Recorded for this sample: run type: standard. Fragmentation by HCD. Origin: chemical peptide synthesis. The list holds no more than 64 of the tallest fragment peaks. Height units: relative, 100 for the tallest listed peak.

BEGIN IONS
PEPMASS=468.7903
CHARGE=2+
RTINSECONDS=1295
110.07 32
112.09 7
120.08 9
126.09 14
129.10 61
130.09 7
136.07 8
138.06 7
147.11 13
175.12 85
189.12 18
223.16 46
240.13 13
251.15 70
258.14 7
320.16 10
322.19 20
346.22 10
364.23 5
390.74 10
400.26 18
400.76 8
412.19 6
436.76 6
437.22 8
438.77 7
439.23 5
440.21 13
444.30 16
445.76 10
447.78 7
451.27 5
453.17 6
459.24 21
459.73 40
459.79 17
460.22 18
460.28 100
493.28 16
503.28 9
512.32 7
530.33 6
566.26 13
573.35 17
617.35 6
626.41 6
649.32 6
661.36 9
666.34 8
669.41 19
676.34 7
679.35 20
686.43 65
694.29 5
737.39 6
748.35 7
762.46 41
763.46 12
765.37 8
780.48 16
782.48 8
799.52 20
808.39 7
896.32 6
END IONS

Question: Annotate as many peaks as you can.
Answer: y1 +R (175.12) | y3 +LR (444.30) | y4 +E (573.35) | y5 +I (686.43) | y6 +L (799.52) | y6++ (400.26) | b2 +HL (251.15) | b3 +I (364.23) | b4 +E (493.28) | b6 +LR (762.46) | y5-NH3 (669.41) | y6-NH3 (782.48) | b3-H2O (346.22) | a2 (223.16) | precursor-H2O++ (459.79) | precursor-NH3++ (460.28) | IELR internal (512.32) | imm H (110.07) | imm R-NH3 (112.09)

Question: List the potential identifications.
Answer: {"HLIELRR": "95%"}

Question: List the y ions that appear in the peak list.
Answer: y1, y3, y4, y5 and y6.